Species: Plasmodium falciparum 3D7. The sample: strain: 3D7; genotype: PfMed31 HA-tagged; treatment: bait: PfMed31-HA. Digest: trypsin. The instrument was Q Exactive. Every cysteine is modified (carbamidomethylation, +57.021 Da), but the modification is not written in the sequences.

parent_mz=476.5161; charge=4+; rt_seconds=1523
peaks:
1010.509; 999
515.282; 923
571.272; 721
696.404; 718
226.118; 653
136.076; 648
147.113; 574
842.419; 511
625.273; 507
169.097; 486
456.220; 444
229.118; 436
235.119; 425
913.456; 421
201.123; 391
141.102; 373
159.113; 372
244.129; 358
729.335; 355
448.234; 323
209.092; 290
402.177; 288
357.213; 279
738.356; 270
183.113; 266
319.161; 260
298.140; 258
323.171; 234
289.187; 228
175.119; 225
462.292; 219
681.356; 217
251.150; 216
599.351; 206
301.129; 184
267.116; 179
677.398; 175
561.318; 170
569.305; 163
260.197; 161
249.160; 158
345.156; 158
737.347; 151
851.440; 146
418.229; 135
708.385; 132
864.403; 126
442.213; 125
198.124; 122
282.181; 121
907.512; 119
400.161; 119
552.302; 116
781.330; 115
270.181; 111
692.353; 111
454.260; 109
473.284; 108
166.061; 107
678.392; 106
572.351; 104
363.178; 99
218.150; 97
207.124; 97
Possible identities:
* DKIPQHFDILPHTTIK, 0.99
Calculated mass: 1902.0363 Da
Error: -0.5 ppm
From protein: Eukaryotic translation initiation factor 3 subunit F, putative (PF3D7_0918300, Q8I2X0)
Protein positions: 17-32
Species: Plasmodium falciparum
Precursor neutral mass: 1902.035 Da
Fragment matches: y1 (147.113); b2-H2O (226.118); b2 (244.129); y2 (260.197); b3 (357.213); y4 (462.292); y5 (599.351); y6-H2O (678.392); y6 (696.404)